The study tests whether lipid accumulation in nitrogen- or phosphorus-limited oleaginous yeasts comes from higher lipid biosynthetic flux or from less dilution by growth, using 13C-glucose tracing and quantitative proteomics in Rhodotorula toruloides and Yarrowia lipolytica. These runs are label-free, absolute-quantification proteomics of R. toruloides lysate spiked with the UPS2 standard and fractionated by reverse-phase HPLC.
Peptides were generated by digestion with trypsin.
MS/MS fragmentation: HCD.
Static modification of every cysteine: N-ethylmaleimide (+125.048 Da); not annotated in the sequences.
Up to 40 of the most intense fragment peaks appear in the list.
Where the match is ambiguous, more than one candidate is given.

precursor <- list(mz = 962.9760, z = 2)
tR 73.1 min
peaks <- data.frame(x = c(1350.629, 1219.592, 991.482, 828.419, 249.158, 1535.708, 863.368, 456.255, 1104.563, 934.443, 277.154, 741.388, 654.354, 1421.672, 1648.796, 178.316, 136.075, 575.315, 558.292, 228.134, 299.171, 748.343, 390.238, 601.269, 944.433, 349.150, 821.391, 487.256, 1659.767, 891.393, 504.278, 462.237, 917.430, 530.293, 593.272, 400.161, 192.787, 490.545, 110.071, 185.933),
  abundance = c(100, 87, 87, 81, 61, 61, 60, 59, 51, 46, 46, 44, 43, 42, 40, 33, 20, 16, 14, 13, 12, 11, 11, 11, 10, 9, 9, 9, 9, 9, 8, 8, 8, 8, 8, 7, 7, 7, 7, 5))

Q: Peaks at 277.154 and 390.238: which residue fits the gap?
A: It works out to 113.084, which fits leucine or isoleucine (L/I) (residue mass 113.084).

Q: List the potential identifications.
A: YILNAMDLYSSPTPPSR
Confidence: confident
Not ruled out: -

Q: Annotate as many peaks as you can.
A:
mz,ion
456.255,y4+
654.354,y6+
741.388,y7+
828.419,y8+
991.482,y9+
1104.563,y10+
1219.592,y11+
1350.629,y12+
1421.672,y13+
1535.708,y14+
1648.796,y15+
277.154,b2+
390.238,b3+
504.278,b4+
575.315,b5+
821.391,b7+
487.256,b4-NH3+
558.292,b5-NH3+
249.158,a2+
228.134,int. LN
299.171,int. LNA
136.075,imm. Y